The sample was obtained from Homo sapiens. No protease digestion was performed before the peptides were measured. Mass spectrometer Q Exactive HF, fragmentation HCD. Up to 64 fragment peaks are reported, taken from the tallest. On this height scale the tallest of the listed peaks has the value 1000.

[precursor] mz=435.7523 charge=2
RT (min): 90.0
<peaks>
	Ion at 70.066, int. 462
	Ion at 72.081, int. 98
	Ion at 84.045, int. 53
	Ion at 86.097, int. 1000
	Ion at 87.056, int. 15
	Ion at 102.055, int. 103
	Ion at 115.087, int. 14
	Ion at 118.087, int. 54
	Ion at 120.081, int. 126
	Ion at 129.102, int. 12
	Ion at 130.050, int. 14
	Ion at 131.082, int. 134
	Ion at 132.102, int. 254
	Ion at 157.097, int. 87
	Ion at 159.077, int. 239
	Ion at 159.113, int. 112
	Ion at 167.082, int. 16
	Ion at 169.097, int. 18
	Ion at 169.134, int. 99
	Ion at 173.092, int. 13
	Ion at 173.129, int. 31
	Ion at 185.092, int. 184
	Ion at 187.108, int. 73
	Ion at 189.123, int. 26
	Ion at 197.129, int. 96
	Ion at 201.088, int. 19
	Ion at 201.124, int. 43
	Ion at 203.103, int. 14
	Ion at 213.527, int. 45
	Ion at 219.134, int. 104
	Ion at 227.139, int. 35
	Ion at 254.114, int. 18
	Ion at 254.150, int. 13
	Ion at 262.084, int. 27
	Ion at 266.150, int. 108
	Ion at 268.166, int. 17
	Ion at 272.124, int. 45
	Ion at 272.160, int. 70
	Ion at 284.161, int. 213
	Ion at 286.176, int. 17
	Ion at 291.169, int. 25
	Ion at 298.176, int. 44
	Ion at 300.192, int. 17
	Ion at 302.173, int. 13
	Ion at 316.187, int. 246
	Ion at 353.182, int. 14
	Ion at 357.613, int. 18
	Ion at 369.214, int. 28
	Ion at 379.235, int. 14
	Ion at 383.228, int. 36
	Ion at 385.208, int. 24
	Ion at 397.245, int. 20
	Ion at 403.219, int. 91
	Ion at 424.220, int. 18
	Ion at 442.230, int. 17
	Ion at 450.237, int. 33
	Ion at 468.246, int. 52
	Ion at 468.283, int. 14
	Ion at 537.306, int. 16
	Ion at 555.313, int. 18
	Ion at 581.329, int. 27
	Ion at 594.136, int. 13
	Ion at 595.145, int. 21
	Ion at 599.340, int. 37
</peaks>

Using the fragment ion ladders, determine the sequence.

Taking the precursor at m/z 435.7523 with its charge of 2+, we get a neutral mass of 869.490 Da.

Series: y; read from: C-terminus; start: water plus a proton (19.018):
y1 132.102: +113.084 = L/I
y2 219.134: +87.032 = S
y3 316.187: +97.053 = P
y4 403.219: +87.032 = S
y6 599.340: +196.121 = a gap that may be P + V (this step gives no order)
From the end of the y ladder to the whole peptide (MH+): 271.16 = a gap (residues unknown)

b series from the N-terminal end, starting value H+ (1.007):
b2 159.077: +158.070 = a gap that may be A + S, or G + T (this step gives no order)
b3 272.160: +113.083 = L/I
b4 369.214: +97.054 = P
b5 468.283: +99.069 = V
b6 555.313: +87.030 = S
From the end of the b ladder to the whole peptide (MH+, less water): 297.17 = a gap (residues unknown)

That gives (158.070 Da)LPVSPSL; these steps do not settle the rest. Leu and Ile weigh the same, so both are written L.

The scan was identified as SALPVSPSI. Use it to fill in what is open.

SA weighs 158.069, for the gap of 158.070.
Its calculated mass is 869.486 Da, and the precursor gives 869.490.

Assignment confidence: very strong, 99%
Assigned peaks: 70.066 is Imm-P; 72.081 is Imm-V; 86.097 is Imm-L/I; 131.082 is a2; 132.102 is y1; 157.097 is internal SP-CO; 159.077 is b2; 159.113 is internal VS-CO; 167.082 is internal SP-H2O; 169.097 is internal VS-H2O; 169.134 is internal PV-CO; 185.092 is internal SP; 187.108 is internal VS; 197.129 is internal PV; 201.124 is y2-H2O; 219.134 is y2; 254.114 is internal SPS-H2O; 254.150 is b3-H2O; 266.150 is internal PVS-H2O; 272.124 is internal SPS; 272.160 is b3; 284.161 is internal PVS; 298.176 is y3-H2O; 316.187 is y3; 369.214 is b4; 385.208 is y4-H2O; 397.245 is internal LPVS; 403.219 is y4; 468.246 is internal PVSPS; 468.283 is b5; 537.306 is b6-H2O; 555.313 is b6; 581.329 is y6-H2O; 599.340 is y6